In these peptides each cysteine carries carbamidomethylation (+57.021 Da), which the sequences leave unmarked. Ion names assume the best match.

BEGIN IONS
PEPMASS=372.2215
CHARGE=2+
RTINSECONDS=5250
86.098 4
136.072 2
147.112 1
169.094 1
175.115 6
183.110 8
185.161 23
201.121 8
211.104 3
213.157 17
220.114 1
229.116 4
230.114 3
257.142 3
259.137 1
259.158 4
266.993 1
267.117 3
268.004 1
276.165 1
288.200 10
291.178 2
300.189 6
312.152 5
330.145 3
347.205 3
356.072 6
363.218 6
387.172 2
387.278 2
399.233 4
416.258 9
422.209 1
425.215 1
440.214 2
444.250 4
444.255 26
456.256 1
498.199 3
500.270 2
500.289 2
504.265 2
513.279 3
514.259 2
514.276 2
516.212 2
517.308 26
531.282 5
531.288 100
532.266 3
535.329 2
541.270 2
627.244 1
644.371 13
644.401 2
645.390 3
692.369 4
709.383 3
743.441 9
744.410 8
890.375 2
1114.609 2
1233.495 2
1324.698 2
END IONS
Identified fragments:
* 86.098 = imm(L/I)
* 185.161 = a2
* 201.121 = int LS
* 213.157 = b2
* 257.142 = y5-H2O++
* 259.137 = y2-NH3
* 276.165 = y2
* 300.189 = b3
* 347.205 = y3
* 363.218 = p-H2O++
* 444.255 = y4
* 513.279 = y5-H2O
* 514.259 = y5-NH3
* 531.288 = y5
* 644.371 = y6
* 743.441 = p
ID: VLSPATR (99%)
PTMs: none
Chemical formula: C32H58N10O10
Precursor mass error: -7.1 ppm
Cleavages seen: 5 of 6
Neutral mass: 742.428 Da
Order not shown by the fragments: T6-R7

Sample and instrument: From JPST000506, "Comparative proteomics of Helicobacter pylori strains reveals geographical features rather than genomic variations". Sample details: organism: Helicobacter pylori. Protease: trypsin.